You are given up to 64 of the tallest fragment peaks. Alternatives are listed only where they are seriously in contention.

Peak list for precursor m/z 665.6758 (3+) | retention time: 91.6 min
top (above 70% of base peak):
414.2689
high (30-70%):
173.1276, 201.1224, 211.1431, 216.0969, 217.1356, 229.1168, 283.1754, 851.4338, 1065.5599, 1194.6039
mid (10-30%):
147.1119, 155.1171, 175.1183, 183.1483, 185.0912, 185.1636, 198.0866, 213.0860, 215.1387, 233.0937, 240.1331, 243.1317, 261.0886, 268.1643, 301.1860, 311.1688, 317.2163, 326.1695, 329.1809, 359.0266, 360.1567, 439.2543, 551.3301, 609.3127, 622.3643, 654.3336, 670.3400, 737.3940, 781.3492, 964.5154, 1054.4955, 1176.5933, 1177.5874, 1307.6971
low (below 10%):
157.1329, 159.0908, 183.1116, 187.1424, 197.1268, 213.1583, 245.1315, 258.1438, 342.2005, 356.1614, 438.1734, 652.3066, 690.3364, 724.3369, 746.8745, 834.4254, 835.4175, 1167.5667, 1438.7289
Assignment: AGSIVEMIETLNDAHPGLK (0.99)
Chemical formula: C86H143N23O29S
Matched intensity: 46%
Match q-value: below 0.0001
Species: Nitrospira moscoviensis
Neutral mass: 1994.006 Da
Order not shown by the fragments: A1-S3, V5-E6, G17-L18
Annotated peaks: 147.1119 y1 | 198.0866 b3-H2O | 216.0969 b3 | 240.1331 int(GSI-H2O) | 258.1438 int(GSI) | 268.1643 int(PGL) | 301.1860 a4 | 311.1688 b4-H2O | 317.2163 y3 | 329.1809 b4 | 342.2005 int(IVE) | 360.1567 int(VEM) | 414.2689 y4 | 438.1734 int(NDAH) | 551.3301 y5 | 622.3643 y6 | 737.3940 y7 | 851.4338 y8 | 964.5154 y9 | 1065.5599 y10 | 1176.5933 y11-H2O | 1177.5874 y11-NH3 | 1194.6039 y11 | 1307.6971 y12 | 1438.7289 y13

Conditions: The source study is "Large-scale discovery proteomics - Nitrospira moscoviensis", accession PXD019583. Organism(s): Nitrospira moscoviensis. Sample conditions: run type: fraction series; strain: M-1; genome: NZ_CP011801.1; material: cells; medium: NOB mineral salts medium with nitrite; setting: membrane bioreactor, steady state; extract: soluble protein fraction, high pH reversed-phase fractionated; fraction: high pH fraction 6. Digested with trypsin. Acquisition was done on Q Exactive.